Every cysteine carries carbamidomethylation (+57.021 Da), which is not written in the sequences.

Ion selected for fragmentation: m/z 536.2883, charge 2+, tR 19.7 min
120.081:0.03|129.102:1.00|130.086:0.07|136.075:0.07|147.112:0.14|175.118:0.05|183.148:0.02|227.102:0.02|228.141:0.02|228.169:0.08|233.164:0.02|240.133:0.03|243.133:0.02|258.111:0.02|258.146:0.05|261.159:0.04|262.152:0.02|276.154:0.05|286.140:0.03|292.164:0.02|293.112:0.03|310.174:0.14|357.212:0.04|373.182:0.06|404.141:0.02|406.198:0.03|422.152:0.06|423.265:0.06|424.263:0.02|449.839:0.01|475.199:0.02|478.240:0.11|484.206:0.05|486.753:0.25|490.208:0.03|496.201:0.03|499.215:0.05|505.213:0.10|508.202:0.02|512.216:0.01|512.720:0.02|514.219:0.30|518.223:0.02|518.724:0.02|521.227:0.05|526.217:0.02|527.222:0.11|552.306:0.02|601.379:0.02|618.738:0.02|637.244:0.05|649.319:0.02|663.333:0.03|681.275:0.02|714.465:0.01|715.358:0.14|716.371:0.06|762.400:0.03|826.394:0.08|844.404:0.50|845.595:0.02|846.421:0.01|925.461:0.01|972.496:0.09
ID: VKEYELYK
Reliability: 99%
PTMs: none | Calculated mass: 1070.5648 Da | Error: -2.6 ppm | Bond coverage: 7 of 7 | Source protein: Large ribosomal subunit protein uL5B (rpl-11.2, Q19162) | Organism: Caenorhabditis elegans | Precursor neutral mass: 1070.562 Da | Residues the ladder does not order: none
Peak annotations:
120.081:0.03 <unassigned>|129.102:1.00 <y1-H2O>|130.086:0.07 <y1-NH3>|136.075:0.07 <Imm-Y>|147.112:0.14 <y1>|175.118:0.05 <unassigned>|183.148:0.02 <unassigned>|227.102:0.02 <unassigned>|228.141:0.02 <unassigned>|228.169:0.08 <b2>|233.164:0.02 <unassigned>|240.133:0.03 <unassigned>|243.133:0.02 <unassigned>|258.111:0.02 <unassigned>|258.146:0.05 <unassigned>|261.159:0.04 <unassigned>|262.152:0.02 <unassigned>|276.154:0.05 <unassigned>|286.140:0.03 <unassigned>|292.164:0.02 <y2-H2O>|293.112:0.03 <unassigned>|310.174:0.14 <y2>|357.212:0.04 <b3>|373.182:0.06 <unassigned>|404.141:0.02 <EYE-H2O internal>|406.198:0.03 <YEL internal>|422.152:0.06 <EYE internal>|423.265:0.06 <unassigned>|424.263:0.02 <unassigned>|449.839:0.01 <unassigned>|475.199:0.02 <unassigned>|478.240:0.11 <y7-NH3^2>|484.206:0.05 <unassigned>|486.753:0.25 <y7^2>|490.208:0.03 <unassigned>|496.201:0.03 <unassigned>|499.215:0.05 <unassigned>|505.213:0.10 <unassigned>|508.202:0.02 <unassigned>|512.216:0.01 <unassigned>|512.720:0.02 <unassigned>|514.219:0.30 <unassigned>|518.223:0.02 <unassigned>|518.724:0.02 <unassigned>|521.227:0.05 <unassigned>|526.217:0.02 <unassigned>|527.222:0.11 <unassigned>|552.306:0.02 <y4>|601.379:0.02 <unassigned>|618.738:0.02 <unassigned>|637.244:0.05 <unassigned>|649.319:0.02 <b5>|663.333:0.03 <unassigned>|681.275:0.02 <unassigned>|714.465:0.01 <unassigned>|715.358:0.14 <y5>|716.371:0.06 <unassigned>|762.400:0.03 <b6>|826.394:0.08 <y6-H2O>|844.404:0.50 <y6>|845.595:0.02 <unassigned>|846.421:0.01 <unassigned>|925.461:0.01 <b7>|972.496:0.09 <y7>

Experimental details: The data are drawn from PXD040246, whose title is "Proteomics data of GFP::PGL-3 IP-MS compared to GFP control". The sample comes from Caenorhabditis elegans. Sample details: material: embryos; treatment: heat stress (26 °C); extract: GFP-Trap immunoprecipitation. The protein sample was treated with trypsin for digestion. Fragmentation: HCD; instrument: Orbitrap Exploris 480.